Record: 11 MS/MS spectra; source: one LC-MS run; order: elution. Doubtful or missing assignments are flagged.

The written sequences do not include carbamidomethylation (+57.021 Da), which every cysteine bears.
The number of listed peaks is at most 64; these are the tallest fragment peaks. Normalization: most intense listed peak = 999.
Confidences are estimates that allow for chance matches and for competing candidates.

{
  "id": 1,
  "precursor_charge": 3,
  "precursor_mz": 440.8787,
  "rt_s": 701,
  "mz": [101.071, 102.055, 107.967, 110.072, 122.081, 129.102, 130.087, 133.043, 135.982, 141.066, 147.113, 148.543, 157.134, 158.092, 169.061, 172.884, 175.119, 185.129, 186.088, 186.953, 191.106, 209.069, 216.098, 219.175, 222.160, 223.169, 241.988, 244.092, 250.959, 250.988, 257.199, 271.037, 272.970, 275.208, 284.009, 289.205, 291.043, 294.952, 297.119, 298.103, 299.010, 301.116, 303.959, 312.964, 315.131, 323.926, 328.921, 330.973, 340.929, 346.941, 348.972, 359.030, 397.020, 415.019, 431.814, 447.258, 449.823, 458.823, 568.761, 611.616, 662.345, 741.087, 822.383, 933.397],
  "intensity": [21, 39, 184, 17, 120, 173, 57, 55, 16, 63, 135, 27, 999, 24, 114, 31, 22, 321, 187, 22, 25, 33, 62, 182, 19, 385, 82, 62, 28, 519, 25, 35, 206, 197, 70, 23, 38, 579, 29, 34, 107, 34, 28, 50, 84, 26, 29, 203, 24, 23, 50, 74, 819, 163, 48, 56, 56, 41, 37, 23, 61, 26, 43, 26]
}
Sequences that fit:
- ALANECSQGDKK: almost certain, 99%
Assignments:
a2 157.13
b2 185.13
y2 275.21
y1-H2O 129.10
y1 147.11
internal-ANE 315.13
y6 662.35
y1-NH3 130.09
y4 447.26
immonium C(cam) 133.04
y7 822.38
immonium E 102.06
y10++ 568.76
internal-QGD 301.12
internal-ANE-H2O 297.12
y2-H2O 257.20
immonium Q 101.07

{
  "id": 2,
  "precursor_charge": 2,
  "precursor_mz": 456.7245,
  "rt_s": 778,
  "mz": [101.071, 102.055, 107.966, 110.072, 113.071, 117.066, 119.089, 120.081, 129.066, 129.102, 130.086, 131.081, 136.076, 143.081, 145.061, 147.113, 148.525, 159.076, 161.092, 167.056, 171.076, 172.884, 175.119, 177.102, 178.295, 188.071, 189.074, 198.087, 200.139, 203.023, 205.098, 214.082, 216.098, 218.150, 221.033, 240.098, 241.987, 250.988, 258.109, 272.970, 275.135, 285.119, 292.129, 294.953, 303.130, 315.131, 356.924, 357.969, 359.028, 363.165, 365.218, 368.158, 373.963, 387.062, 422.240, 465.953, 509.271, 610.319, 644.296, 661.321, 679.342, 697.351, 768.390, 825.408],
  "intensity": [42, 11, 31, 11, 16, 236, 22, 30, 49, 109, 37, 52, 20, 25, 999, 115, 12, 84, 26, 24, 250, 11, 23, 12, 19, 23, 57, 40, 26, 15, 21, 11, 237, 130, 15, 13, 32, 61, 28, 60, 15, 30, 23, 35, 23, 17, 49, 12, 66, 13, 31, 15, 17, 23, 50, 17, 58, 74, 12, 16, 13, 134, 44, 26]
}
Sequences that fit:
- SGASTSGFAK: almost certain, 99%
Assignments:
b2 145.06
b3 216.10
a2 117.07
y7 697.35
y2 218.15
y1 147.11
y1-H2O 129.10
internal-AS 159.08
y6 610.32
y5 509.27
internal-AS-CO 131.08
y4 422.24
internal-GA 129.07
y8 768.39
internal-GA-CO 101.07
b3-H2O 198.09
y1-NH3 130.09
y3 365.22
b4-H2O 285.12
immonium F 120.08
y2-H2O 200.14
y9 825.41
b4 303.13
internal-SGF 292.13
internal-GF 205.10
a4 275.14
internal-SGFA 363.17
y7-H2O 679.34
internal-GF-CO 177.10

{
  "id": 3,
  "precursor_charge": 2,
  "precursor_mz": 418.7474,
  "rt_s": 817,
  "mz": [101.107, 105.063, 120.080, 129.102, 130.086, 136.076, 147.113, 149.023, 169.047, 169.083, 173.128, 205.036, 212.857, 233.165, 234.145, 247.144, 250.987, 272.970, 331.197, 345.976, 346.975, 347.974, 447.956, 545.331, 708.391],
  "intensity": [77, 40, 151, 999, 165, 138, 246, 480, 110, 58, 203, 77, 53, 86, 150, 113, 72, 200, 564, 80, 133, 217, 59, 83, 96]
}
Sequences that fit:
- KYTLPSK: highly likely, 90%
Assignments:
y1-H2O 129.10
y3 331.20
y1 147.11
y1-NH3 130.09
y2 234.15
immonium Y 136.08
y6 708.39
y5 545.33
a1 101.11

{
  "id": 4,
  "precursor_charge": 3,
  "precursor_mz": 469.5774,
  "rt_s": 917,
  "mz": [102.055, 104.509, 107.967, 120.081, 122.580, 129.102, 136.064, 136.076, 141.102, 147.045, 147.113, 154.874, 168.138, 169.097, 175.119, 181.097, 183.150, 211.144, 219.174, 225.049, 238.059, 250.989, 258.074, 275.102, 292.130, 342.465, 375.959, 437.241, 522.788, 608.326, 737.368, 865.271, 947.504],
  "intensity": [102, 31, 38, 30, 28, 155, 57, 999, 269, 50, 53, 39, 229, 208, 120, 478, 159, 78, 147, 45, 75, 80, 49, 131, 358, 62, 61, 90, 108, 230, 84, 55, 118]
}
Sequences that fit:
- YQAPPIEPAHQR: almost certain, 99%
Assignments:
immonium Y 136.08
b2 292.13
internal-AP-CO 141.10
y5 608.33
internal-AP 169.10
internal-PI-CO 183.15
b2-NH3 275.10
y1 175.12
y8 947.50
y9++ 522.79
immonium E 102.06
internal-PPIE 437.24
y6 737.37
internal-PI 211.14

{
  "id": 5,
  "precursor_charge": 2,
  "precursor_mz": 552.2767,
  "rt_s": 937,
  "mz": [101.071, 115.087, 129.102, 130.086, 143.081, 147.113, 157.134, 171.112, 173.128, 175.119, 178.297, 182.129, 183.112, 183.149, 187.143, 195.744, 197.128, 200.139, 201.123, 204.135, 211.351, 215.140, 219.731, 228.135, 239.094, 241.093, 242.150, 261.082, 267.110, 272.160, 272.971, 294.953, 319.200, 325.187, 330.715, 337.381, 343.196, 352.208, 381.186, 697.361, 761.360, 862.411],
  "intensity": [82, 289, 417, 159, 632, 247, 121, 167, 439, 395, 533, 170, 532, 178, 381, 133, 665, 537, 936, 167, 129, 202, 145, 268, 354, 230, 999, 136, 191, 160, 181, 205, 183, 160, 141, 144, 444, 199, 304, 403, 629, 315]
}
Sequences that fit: no reliable match

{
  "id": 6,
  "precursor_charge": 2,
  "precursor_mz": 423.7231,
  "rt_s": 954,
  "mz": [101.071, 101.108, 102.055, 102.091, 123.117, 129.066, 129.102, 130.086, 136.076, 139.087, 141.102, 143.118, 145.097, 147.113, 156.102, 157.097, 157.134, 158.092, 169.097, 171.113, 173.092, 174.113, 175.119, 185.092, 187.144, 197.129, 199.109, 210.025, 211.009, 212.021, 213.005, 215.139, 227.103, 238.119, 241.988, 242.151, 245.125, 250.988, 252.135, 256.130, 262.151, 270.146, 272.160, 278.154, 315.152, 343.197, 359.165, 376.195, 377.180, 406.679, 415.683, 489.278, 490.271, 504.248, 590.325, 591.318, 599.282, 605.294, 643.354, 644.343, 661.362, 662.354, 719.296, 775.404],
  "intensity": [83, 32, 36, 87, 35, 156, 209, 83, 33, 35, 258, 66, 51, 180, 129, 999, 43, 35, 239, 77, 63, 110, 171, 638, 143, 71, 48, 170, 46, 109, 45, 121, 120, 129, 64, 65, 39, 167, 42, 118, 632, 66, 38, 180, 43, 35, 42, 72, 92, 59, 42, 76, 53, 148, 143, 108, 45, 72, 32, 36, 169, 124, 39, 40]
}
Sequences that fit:
- AGLTPEMK: highly likely, 85%
Assignments:
y1-H2O 129.10
y1 147.11
y2 278.15
b2 129.07
y4 504.25
y1-NH3 130.09
a2 101.07
y5 605.29
b3 242.15
y7 775.40
immonium E 102.06
b4 343.20
immonium K 101.11

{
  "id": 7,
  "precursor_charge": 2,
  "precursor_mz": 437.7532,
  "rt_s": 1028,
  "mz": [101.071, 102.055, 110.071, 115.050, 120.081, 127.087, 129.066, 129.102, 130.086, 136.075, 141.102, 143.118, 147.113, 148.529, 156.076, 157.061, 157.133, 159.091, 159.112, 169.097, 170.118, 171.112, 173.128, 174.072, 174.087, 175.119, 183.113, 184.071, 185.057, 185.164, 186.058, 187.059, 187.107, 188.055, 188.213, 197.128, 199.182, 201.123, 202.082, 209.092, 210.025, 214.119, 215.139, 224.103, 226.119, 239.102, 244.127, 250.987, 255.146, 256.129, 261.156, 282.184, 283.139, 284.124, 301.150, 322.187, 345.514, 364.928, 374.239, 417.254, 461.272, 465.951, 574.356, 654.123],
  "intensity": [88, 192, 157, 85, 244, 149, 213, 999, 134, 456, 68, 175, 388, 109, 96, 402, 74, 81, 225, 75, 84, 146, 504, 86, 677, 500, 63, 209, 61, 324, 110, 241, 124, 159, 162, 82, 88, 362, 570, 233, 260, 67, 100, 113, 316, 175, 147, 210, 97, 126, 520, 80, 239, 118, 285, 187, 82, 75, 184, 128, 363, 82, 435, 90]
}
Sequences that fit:
- NSVLSLNK: highly likely, 95%
Assignments:
y1-H2O 129.10
a2 174.09
b2 202.08
y2 261.16
y5 574.36
y1 147.11
y4 461.27
b3 301.15
b3-H2O 283.14
b2-H2O 184.07
y3 374.24
y2-NH3 244.13
y1-NH3 130.09
b3-NH3 284.12
b2-NH3 185.06

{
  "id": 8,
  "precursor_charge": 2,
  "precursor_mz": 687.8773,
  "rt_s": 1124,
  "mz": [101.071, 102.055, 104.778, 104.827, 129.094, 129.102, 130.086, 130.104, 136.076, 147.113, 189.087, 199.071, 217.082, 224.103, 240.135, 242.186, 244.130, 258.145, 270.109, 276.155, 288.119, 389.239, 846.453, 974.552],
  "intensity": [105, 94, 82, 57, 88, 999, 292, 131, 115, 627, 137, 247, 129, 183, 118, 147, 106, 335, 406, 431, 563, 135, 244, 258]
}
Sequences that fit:
- ESALKDTLQLEK: almost certain, 98%
Assignments:
y1-H2O 129.10
y1 147.11
b3 288.12
y2 276.16
b3-H2O 270.11
y2-H2O 258.15
y1-NH3 130.09
y8 974.55
b2-H2O 199.07
y7 846.45
internal-LK 242.19
a2 189.09
y3 389.24
y1-H2O 13C 130.10
b2 217.08
internal-KD 244.13
immonium Q 101.07
a1 102.06

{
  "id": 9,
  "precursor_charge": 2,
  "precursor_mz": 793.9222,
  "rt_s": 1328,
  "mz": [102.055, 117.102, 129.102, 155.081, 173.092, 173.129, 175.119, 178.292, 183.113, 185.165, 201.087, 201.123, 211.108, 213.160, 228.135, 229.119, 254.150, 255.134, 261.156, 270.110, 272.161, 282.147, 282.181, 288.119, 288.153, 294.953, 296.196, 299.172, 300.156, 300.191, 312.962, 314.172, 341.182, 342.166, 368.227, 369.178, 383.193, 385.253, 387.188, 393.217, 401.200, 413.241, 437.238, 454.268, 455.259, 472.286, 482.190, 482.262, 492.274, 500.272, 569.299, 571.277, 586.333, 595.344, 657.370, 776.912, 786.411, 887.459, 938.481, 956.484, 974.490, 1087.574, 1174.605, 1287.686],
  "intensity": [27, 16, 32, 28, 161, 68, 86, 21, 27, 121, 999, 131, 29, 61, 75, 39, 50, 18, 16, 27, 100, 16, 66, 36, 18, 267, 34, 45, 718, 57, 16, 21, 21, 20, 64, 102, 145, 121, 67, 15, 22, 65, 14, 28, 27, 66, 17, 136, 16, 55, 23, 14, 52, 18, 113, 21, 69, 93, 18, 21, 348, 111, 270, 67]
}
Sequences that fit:
- AEVISISTEANSPIR: almost certain, 99%
Assignments:
b2 201.09
b3 300.16
y9 974.49
y11 1174.61
a2 173.09
b5-H2O 482.26
internal-IS 201.12
internal-VI-CO 185.17
y3 385.25
y6 657.37
y10 1087.57
a3 272.16
y8 887.46
y1 175.12
y7 786.41
internal-IS-CO 173.13
y12 1287.69
internal-VIS-H2O 282.18
y4 472.29
b4 413.24
y3-NH3 368.23
internal-VI 213.16
internal-VIS 300.19
b5 500.27
y5 586.33
internal-EV 229.12
internal-EV-H2O 211.11
immonium E 102.06
y4-NH3 455.26
internal-IS-H2O 183.11
y5-NH3 569.30
y9-H2O 956.48
b6-H2O 595.34
internal-SIS 288.15
b3-H2O 282.15

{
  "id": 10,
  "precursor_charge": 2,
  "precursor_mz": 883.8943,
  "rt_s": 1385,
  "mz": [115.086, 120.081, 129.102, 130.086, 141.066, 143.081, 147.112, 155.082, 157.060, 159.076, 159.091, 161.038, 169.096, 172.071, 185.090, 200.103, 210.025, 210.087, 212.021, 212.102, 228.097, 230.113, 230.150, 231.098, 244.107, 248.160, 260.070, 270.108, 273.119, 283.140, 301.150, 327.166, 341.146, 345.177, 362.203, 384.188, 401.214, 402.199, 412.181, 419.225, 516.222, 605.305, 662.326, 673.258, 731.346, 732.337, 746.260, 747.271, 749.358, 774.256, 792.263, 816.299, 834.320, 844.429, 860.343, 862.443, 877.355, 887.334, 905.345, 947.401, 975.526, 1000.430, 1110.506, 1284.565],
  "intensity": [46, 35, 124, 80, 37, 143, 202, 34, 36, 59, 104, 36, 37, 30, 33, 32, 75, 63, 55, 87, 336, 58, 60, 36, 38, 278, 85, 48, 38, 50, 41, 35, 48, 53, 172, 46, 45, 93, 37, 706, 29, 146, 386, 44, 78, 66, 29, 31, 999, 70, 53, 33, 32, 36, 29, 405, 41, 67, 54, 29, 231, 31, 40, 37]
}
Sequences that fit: unassigned

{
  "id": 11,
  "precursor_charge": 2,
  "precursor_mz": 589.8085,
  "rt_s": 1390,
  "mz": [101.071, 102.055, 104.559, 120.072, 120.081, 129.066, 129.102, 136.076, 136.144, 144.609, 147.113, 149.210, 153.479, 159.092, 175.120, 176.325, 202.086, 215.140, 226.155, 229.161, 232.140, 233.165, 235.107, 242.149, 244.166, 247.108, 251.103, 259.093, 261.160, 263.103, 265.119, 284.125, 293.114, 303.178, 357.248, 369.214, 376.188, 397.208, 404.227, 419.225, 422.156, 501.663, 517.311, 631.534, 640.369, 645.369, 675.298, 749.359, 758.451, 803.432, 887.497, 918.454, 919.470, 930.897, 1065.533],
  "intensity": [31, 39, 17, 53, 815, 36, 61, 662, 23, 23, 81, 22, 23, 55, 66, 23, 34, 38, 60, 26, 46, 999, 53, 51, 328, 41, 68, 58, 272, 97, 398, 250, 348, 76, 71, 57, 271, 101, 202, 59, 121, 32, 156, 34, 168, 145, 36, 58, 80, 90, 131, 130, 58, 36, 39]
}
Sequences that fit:
- LFDYPADLPK: highly likely, 95%
Assignments:
a2 233.17
immonium F 120.08
immonium Y 136.08
y2 244.17
b2 261.16
b3 376.19
internal-PAD 284.13
y6 640.37
y8 918.45
internal-PADL 397.21
internal-FD 263.10
y7 803.43
y1 147.11
y3 357.25
y1-H2O 129.10
y2-H2O 226.16
internal-FD-CO 235.11
y9 1065.53

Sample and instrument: The specimen is from Xenopus laevis. Experimental condition: material: egg extract replicating chromatin; fraction: band 04. Protease: trypsin. Which instrument? Orbitrap Fusion Lumos.